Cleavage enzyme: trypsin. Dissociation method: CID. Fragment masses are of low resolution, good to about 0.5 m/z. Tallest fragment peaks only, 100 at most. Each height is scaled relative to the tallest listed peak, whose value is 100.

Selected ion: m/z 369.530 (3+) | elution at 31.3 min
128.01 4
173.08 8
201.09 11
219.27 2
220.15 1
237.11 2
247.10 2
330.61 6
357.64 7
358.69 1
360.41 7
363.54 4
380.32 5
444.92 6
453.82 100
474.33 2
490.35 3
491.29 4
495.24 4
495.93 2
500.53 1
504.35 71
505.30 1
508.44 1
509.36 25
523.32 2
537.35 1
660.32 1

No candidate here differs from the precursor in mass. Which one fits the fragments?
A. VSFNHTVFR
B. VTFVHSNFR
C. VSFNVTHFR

(B)

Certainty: secure
Fragment matches: y4 (523.32), y5 +H (660.32), y6++ +V (380.32), y7++ +F (453.82), y8++ +T (504.35), b2 +VT (201.09), y7-H2O++ (444.92), y8-H2O++ (495.24), a2 (173.08), parent-H2O+++ (363.54)